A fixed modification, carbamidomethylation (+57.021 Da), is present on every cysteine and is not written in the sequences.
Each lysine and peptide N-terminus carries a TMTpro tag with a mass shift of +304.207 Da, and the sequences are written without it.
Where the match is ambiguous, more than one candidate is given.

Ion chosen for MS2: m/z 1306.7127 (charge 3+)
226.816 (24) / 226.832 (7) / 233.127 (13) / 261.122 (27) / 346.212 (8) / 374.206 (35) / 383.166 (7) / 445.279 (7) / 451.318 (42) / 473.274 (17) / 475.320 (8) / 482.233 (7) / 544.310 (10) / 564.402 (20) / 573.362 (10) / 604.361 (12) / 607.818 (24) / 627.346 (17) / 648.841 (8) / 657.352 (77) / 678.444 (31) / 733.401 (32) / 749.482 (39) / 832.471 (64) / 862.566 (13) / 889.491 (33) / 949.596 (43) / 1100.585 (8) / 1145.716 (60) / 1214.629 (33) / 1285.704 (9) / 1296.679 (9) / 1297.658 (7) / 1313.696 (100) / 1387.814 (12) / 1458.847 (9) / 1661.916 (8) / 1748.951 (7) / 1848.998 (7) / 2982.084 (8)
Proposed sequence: GIEEVGPNNVPYIVATITSNSAGGQPVSLANLK
Reliability: 0.90
Mods: only the fixed ones
Chemical formula: C161[13C]14H287N41[15N]4O55
Calculated mass: 3917.1395 Da
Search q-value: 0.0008
Observed mass: 3917.116 Da
Order taken from the database: G1-I2, P7-N8, P11-S21, G23-Q25, P26-V27
Ion assignments:
226.816 (24) "?" / 226.832 (7) "?" / 233.127 (13) "internal PY-28" / 261.122 (27) "internal PY" / 346.212 (8) "?" / 374.206 (35) "internal PYI" / 383.166 (7) "internal GPNN" / 445.279 (7) "?" / 451.318 (42) "y1" / 473.274 (17) "internal VPYI" / 475.320 (8) "b2" / 482.233 (7) "?" / 544.310 (10) "internal PYIVA" / 564.402 (20) "y2" / 573.362 (10) "y8^2" / 604.361 (12) "b3" / 607.818 (24) "?" / 627.346 (17) "?" / 648.841 (8) "?" / 657.352 (77) "?" / 678.444 (31) "y3" / 733.401 (32) "b4" / 749.482 (39) "y4" / 832.471 (64) "b5" / 862.566 (13) "y5" / 889.491 (33) "b6" / 949.596 (43) "y6" / 1100.585 (8) "b8" / 1145.716 (60) "y8" / 1214.629 (33) "b9" / 1285.704 (9) "a10" / 1296.679 (9) "b10-17" / 1297.658 (7) "?" / 1313.696 (100) "b10" / 1387.814 (12) "y11" / 1458.847 (9) "y12" / 1661.916 (8) "?" / 1748.951 (7) "?" / 1848.998 (7) "?" / 2982.084 (8) "?"

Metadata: Digest: trypsin. The mass spectrometer used for acquisition was Orbitrap Fusion Lumos.